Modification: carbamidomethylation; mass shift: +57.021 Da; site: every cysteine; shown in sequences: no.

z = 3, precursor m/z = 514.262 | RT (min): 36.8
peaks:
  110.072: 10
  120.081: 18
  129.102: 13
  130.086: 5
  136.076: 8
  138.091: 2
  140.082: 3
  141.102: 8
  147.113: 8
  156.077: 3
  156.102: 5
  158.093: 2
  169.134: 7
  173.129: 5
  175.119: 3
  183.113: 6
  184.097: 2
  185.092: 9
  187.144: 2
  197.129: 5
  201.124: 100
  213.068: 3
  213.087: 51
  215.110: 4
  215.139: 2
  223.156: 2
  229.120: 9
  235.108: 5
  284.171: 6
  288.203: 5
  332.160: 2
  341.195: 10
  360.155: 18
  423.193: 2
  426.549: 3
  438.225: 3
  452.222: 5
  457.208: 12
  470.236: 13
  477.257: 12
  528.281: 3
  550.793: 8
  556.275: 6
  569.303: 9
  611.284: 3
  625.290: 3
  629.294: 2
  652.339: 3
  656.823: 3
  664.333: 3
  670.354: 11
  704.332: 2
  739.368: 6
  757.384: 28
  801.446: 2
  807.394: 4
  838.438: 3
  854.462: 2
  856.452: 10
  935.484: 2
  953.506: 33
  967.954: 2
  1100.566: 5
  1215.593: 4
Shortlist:
- DLPDFPVSTVEGHK: 99%
Mods: none
Chemical formula: C69H105N17O23
Backbone bonds with an ion: 12 of 13
Source protein: Purine nucleoside phosphorylase (ANACAC_01507, B0MD64)
Taxon: Anaerostipes caccae
Order not shown by the fragments: D1-L2
Ion assignments: 110.072 (Imm-H), 120.081 (Imm-F), 129.102 (y1-H2O), 130.086 (y1-NH3), 147.113 (y1), 169.134 (int PV-CO), 185.092 (int PD-CO), 197.129 (int PV), 201.124 (a2), 213.087 (int PD), 229.120 (b2), 284.171 (y2), 341.195 (y3), 360.155 (int PDF), 423.193 (b4-H2O), 438.225 (y12+++), 452.222 (y4-H2O), 457.208 (int PDFP), 470.236 (y4), 477.257 (y9++), 550.793 (y10++), 556.275 (int PDFPV), 569.303 (y5), 652.339 (y6-H2O), 656.823 (y12++), 670.354 (y6), 739.368 (y7-H2O), 757.384 (y7), 838.438 (y8-H2O), 856.452 (y8), 935.484 (y9-H2O), 953.506 (y9), 1100.566 (y10), 1215.593 (y11)

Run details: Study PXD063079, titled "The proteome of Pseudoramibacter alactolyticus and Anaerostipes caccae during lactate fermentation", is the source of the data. Species in the dataset: Anaerostipes caccae and Pseudoramibacter alactolyticus. The sample: material: cells; time: mid-exponential phase. The enzyme used for digestion was trypsin. Instrument: Q Exactive (fragmentation by HCD).